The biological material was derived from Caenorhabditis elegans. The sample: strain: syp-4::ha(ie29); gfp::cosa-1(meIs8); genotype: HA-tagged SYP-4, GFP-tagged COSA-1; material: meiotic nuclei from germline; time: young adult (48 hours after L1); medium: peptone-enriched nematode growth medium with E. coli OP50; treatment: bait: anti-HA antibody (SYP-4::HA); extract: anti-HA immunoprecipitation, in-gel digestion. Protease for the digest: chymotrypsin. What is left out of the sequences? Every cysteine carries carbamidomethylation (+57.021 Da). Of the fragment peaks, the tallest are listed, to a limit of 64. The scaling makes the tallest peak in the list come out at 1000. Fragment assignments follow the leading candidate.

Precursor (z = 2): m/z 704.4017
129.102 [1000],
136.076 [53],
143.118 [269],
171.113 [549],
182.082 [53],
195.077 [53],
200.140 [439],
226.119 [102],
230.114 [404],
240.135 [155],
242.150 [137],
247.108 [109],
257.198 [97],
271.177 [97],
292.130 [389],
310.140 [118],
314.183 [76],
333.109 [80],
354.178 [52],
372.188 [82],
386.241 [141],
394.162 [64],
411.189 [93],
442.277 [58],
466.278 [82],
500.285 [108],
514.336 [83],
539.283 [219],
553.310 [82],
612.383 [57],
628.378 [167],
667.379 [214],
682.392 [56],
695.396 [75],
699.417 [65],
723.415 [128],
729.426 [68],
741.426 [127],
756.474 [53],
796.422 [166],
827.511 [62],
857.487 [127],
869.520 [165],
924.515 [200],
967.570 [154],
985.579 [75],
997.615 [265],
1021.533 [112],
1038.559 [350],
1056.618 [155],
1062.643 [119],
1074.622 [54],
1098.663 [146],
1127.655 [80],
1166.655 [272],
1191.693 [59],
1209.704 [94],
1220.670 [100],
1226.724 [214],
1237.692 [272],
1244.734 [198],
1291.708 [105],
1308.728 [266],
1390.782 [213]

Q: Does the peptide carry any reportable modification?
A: No.

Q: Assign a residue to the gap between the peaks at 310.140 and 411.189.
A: The interval measures 101.049 and matches threonine (T), residue mass 101.048.

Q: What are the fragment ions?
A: 182.082 -> y1, 310.140 -> y2, 411.189 -> y3, 539.283 -> y4, 667.379 -> y5, 796.422 -> y6, 924.515 -> y7, 1038.559 -> y8, 1166.655 -> y9, 1237.692 -> y10, 1308.728 -> y11, 171.113 -> b2, 242.150 -> b3, 612.383 -> b6, 741.426 -> b7, 869.520 -> b8, 997.615 -> b9, 1098.663 -> b10, 1226.724 -> b11, 292.130 -> y2-H2O, 394.162 -> y3-NH3, 1021.533 -> y8-NH3, 1220.670 -> y10-NH3, 1291.708 -> y11-NH3, 466.278 -> b5-H2O, 723.415 -> b7-H2O, 1209.704 -> b11-NH3, 143.118 -> a2, 695.396 -> p-H2O++, 200.140 -> int. AK, 230.114 -> int. TQ, 257.198 -> int. KK, 271.177 -> int. AAK, 314.183 -> int. AKN, 354.178 -> int. NKE-H2O, 372.188 -> int. NKE, 386.241 -> int. KEK, 442.277 -> int. AKNK, 500.285 -> int. KNKE, 514.336 -> int. KEKK, 136.076 -> immonium Y

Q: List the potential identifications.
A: VAAKNKEKKTQY (99%)

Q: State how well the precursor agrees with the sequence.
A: The error is +0.5 ppm, given a calculated m/z of 704.4014.

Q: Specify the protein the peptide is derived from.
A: Large ribosomal subunit protein uL30 (rpl-7, O01802), residues 35 to 46.

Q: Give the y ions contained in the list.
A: y1, y2, y3, y4, y5, y6, y7, y8, y9, y10 and y11.